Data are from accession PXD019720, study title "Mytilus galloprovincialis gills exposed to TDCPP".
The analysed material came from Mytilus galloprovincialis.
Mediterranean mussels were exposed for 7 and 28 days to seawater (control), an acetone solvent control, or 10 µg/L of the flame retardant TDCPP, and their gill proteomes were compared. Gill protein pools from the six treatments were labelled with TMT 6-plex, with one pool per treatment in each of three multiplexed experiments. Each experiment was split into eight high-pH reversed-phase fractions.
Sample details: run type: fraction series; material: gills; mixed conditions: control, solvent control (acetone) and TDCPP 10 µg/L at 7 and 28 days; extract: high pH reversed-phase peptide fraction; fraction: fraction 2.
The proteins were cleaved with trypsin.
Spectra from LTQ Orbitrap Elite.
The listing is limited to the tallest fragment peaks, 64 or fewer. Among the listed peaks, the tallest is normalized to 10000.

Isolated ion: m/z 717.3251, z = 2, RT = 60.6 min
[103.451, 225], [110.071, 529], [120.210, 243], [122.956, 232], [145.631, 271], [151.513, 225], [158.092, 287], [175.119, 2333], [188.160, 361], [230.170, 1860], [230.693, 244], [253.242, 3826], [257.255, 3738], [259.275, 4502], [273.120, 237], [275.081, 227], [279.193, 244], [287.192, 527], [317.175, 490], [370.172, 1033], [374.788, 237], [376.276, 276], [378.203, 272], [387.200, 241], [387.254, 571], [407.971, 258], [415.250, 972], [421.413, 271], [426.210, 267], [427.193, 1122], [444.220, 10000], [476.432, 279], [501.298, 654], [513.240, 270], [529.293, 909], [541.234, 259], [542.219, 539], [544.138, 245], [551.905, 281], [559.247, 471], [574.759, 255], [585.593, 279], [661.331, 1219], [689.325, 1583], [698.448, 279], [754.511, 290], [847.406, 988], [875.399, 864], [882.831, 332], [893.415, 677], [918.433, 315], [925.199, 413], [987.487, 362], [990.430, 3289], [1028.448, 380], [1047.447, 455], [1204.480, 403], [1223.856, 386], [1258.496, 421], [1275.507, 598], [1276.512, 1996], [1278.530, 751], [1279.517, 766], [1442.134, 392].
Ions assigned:
mz,ion
158.092,y1-NH3
175.119,y1
230.170,cleaved tag
273.120,y2-NH3
275.081,NC(+57.02) internal
287.192,b1
370.172,y3-NH3
387.200,y3
387.254,a2
415.250,b2
426.210,y4-H2O
427.193,y4-NH3
444.220,y4
501.298,a3
529.293,b3
541.234,y5-H2O
542.219,y5-NH3
559.247,y5
661.331,a4
689.325,b4
847.406,a5
875.399,b5
990.430,b6
1047.447,b7
Rank 1: (+229.16)-GQNC(+57.02)WN(+0.98)GPDR (secure)
PTMs: a TMT 6/10/11-plex tag on the N-terminus, carbamidomethylation on C4 and deamidation on N6 | Formula: C56[13C]4H89N18[15N]O20S | Matched intensity: 54% | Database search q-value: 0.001 | Observed mass: 1432.636 Da